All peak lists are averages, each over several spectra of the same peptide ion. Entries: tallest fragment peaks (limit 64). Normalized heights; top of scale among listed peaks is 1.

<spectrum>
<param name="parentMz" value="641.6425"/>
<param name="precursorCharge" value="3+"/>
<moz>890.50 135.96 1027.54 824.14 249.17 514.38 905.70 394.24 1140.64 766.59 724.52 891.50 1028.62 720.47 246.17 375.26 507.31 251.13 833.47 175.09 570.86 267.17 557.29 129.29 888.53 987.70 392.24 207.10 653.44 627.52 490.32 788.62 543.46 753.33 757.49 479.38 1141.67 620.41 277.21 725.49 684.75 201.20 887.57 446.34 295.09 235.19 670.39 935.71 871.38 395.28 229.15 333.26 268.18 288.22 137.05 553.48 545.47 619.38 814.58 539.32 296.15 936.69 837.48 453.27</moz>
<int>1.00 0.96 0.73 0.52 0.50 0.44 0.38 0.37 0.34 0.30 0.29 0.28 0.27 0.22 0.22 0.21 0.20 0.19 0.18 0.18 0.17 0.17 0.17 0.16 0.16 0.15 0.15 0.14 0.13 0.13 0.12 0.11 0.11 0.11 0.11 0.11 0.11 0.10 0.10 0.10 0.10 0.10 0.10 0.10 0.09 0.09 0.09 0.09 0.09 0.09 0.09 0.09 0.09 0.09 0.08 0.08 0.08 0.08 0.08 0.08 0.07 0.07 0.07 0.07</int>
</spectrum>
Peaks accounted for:
175.09 y1
246.17 y2
375.26 y3
490.32 y4
619.38 y5
720.47 y6
833.47 y7
890.50 y8
1027.54 y9
514.38 y9++
1140.64 y10
570.86 y10++
627.52 y11++
684.75 y12++
766.59 y13++
824.14 y14++
905.70 y15++
277.21 b2
392.24 b3
670.39 b5
229.15 y2-NH3
249.17 a2
135.96 immonium Y
891.50 y8 isotope
1028.62 y9 isotope
1141.67 y10 isotope
Suggested sequence: IYDYDILHGLTEDEAR
Posterior probability: 99%
Mods: none
Calculated monoisotopic mass: 1921.9058 Da
Bonds covered: 15 of 15
Order not shown by the fragments: none

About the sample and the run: The biological material was derived from Zea mays. Fragmented using HCD. MS2 resolution: low (0.5 m/z tolerance).